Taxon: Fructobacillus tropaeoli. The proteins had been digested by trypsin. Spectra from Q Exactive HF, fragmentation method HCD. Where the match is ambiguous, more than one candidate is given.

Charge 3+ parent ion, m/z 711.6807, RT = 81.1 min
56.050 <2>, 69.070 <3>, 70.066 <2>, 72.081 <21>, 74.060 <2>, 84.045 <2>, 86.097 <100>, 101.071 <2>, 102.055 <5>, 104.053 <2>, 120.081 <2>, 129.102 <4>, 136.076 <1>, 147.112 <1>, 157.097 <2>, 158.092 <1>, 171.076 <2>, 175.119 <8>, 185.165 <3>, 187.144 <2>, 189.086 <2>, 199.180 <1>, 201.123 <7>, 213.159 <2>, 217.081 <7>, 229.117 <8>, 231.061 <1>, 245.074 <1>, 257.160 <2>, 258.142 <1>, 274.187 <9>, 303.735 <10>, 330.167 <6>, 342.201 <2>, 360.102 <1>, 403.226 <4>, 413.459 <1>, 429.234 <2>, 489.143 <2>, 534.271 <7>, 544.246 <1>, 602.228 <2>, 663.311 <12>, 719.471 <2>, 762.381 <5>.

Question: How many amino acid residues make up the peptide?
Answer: Length: 18 residues.

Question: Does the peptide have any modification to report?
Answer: None to report.

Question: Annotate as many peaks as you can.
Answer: 86.097 (imm(L/I)), 72.081 (imm(V)), 663.311 (y5), 274.187 (y2), 175.119 (y1), 229.117 (internal-DL), 217.081 (b2), 534.271 (y4), 201.123 (internal-DL-CO), 330.167 (b3), 102.055 (imm(E)), 762.381 (y6), 403.226 (y3), 185.165 (internal-LV-CO), 342.201 (internal-LID), 429.234 (b4), 104.053 (imm(M)), 74.060 (a1), 84.045 (imm(E-H2O)), 257.160 (y2-NH3), 189.086 (a2), 213.159 (internal-LV), 489.143 (internal-DDEE), 158.092 (y1-NH3), 360.102 (internal-DDE), 231.061 (internal-DD), 245.074 (internal-DE)

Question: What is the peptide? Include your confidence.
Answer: TDLVDDEELIDLVEMEVR
Confidence: confident
Other candidates: nothing close